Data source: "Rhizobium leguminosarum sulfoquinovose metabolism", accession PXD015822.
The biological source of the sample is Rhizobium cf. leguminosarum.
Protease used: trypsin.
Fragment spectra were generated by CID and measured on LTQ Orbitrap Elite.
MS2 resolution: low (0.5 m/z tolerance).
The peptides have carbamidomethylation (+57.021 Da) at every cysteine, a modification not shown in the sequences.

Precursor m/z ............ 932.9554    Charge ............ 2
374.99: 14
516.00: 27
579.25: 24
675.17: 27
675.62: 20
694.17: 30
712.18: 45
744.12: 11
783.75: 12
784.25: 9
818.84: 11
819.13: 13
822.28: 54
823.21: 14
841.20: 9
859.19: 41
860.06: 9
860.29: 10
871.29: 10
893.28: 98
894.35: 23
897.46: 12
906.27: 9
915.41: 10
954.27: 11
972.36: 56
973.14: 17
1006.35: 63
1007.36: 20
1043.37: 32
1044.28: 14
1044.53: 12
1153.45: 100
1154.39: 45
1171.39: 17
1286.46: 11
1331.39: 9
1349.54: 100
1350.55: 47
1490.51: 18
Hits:
* DLDGDPVFLAQDGFSLR	99%
Calculated monoisotopic mass: 1863.9003 Da; Explained intensity: 86%; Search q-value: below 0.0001; Observed mass: 1863.896 Da; Stretches of unproven order: D1-L2, D3-D5, P6-V7, G13-F14, S15-R17
What each peak is: y3 at 374.99, b5 at 516.00, y5 at 579.25, y12^2+ at 675.17, y6 or b7-H2O at 694.17, b7 at 712.18, y15^2+ at 818.84, y7 at 822.28, y7 iso1 at 823.21, b8-H2O at 841.20, b8 at 859.19, b8 iso1 at 860.06, y8 at 893.28, y8 iso1 at 894.35, b9-H2O at 954.27, b9 at 972.36, y9 at 1006.35, y9 iso1 at 1007.36, b10 at 1043.37, b10 iso1 at 1044.28, y10 at 1153.45, y10 iso1 at 1154.39, b11 at 1171.39, b12 at 1286.46, y12 at 1349.54, y12 iso1 at 1350.55, b14 at 1490.51